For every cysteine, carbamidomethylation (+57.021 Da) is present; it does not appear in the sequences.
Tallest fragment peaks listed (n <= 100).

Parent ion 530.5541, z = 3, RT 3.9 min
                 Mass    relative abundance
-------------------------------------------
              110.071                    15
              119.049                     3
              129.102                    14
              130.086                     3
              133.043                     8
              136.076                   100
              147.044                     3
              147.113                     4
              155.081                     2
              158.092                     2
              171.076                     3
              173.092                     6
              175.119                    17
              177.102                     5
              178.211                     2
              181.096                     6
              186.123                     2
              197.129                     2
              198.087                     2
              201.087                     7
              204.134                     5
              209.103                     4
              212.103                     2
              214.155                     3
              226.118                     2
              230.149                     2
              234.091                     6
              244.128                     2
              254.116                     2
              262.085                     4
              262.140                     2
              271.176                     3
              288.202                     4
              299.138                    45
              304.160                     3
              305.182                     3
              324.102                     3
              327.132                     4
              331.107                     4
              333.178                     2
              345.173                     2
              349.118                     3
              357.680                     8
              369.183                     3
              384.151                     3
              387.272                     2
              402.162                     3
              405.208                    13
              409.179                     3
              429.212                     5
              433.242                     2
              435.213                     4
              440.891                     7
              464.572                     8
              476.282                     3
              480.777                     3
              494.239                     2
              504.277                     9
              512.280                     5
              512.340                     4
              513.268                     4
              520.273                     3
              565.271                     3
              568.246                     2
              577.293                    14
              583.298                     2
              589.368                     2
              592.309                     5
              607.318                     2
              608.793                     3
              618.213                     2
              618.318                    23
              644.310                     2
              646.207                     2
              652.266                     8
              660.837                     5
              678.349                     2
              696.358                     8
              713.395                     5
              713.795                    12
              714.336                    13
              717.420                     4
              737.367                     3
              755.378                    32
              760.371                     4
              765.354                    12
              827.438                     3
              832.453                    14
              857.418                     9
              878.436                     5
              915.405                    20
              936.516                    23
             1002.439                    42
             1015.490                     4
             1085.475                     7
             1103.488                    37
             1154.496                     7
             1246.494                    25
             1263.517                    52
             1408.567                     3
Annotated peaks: 110.071 -> H immonium, 133.043 -> C(cam) immonium, 136.076 -> Y immonium, 158.092 -> y1-NH3, 175.119 -> y1, 234.091 -> int. CT-CO, 244.128 -> y4-NH3++, 262.085 -> int. CT, 299.138 -> a2, 304.160 -> y2, 324.102 -> int. YC, 327.132 -> b2, 331.107 -> int. CTS-H2O, 349.118 -> int. CTS, 369.183 -> y6-H2O++, 405.208 -> y3, 504.277 -> y4, 618.318 -> y5, 713.795 -> y11++, 737.367 -> y6-H2O, 755.378 -> y6, 915.405 -> y7, 1002.439 -> y8, 1085.475 -> y9-H2O, 1103.488 -> y9, 1246.494 -> y10-NH3, 1263.517 -> y10, 1408.567 -> y11-H2O
Assignment: YYCTSCHNVTER
Est. probability: 0.99
Lower-ranked matches: none close
Share of listed intensity explained: 60% | Backbone bonds with an ion: 11 of 11 | Order taken from the database: none

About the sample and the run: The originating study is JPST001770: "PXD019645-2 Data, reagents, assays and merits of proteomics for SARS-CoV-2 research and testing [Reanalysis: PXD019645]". Proteins were digested with trypsin. The peptides were measured on Orbitrap Fusion Lumos.